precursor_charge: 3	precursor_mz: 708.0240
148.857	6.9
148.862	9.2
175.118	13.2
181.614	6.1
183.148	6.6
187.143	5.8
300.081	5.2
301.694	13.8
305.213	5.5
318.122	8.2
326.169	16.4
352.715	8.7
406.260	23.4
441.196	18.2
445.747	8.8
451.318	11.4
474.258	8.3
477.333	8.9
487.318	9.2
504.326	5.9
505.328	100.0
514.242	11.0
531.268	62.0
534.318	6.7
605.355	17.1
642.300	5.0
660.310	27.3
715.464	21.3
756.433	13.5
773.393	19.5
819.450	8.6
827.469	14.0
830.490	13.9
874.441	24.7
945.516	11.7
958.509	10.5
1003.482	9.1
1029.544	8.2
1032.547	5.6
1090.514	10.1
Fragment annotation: [(175.12, "y1 +R"), (531.27, "y4 +PVC(cam)"), (660.31, "y5 +E"), (773.39, "y6 +L"), (874.44, "y7 +T"), (1003.48, "y8 +E"), (1090.51, "y9 +S"), (406.26, "b1 +(tmtpro)-T"), (505.33, "b2 +V"), (715.46, "b4 +PI"), (830.49, "b5 +D"), (945.52, "b6 +D"), (1032.55, "b7 +S"), (318.12, "y2-NH3"), (514.24, "y4-NH3"), (642.30, "y5-H2O"), (487.32, "b2-H2O"), (477.33, "a2"), (326.17, "internal PID"), (441.20, "internal PIDD"), (305.21, "tag ion")]
Best match: (tmtpro)-TVPIDDSSETLEPVC(cam)R
How sure: confident, 99%
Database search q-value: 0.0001

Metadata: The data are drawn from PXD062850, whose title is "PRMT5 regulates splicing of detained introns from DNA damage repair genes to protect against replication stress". This one is from Homo sapiens. Experimental condition: material: Merkel cell carcinoma cells. Protease for the digest: trypsin. The spectra come from Orbitrap Eclipse, and fragmentation was by HCD.